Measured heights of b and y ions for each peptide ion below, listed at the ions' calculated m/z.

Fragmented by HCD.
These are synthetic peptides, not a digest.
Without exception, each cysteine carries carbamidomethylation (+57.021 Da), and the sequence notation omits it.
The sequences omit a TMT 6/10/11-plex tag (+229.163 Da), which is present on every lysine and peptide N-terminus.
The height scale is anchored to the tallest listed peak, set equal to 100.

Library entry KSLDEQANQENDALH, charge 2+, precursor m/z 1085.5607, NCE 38
156.077; 100 "y1+"
269.161; 17 "y2+"
340.198; 8 "y3+"
569.268; 4 "y5+"
587.428; 19 "b1+"
615.858; 11 "b7++"
672.880; 16 "b8++"
674.460; 8 "b2+"
736.909; 12 "b9++"
801.430; 12 "b10++"
902.571; 39 "b4+"
915.965; 30 "b12++"
951.484; 8 "b13++"
1031.614; 13 "b5+"
1159.672; 16 "b6+"
1230.709; 12 "b7+"
1344.752; 9 "b8+"

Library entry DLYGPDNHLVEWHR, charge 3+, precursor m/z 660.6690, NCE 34
175.119; 40 "y1+"
312.178; 11 "y2+"
345.197; 16 "b1+"
458.281; 22 "b2+"
488.759; 17 "y7++"
498.257; 26 "y3+"
545.781; 10 "y8++"
571.277; 53 "b8++"
621.345; 32 "b3+"
627.300; 38 "y4+"
627.819; 15 "b9++"
677.354; 11 "b10++"
678.366; 36 "b4+"
680.331; 6 "y11++"
726.368; 100 "y5+"
741.875; 10 "b11++"
839.452; 66 "y6+"
890.446; 44 "b6+"
903.444; 4 "b13++"
976.511; 14 "y7+"
1004.489; 62 "b7+"
1090.554; 4 "y8+"
1205.581; 4 "y9+"

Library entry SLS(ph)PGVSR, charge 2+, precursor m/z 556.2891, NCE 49
175.119; 100 "y1+"
258.150; 1 "y5++"
262.151; 23 "y2+"
317.202; 80 "b1+"
361.219; 6 "y3+"
418.241; 5 "y4+"
430.286; 29 "b2+"
515.294; 45 "y5+"

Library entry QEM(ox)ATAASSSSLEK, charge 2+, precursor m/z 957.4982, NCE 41
358.229; 96 "b1+"
376.276; 100 "y1+"
487.271; 86 "b2+"
505.318; 45 "y2+"
618.402; 24 "y3+"
634.307; 13 "b3+"
705.434; 26 "y4+"
792.466; 23 "y5+"
806.392; 6 "b5+"
877.429; 9 "b6+"
879.498; 22 "y6+"
966.531; 27 "y7+"
1037.568; 20 "y8+"
1108.605; 24 "y9+"
1209.652; 14 "y10+"
1280.690; 9 "y11+"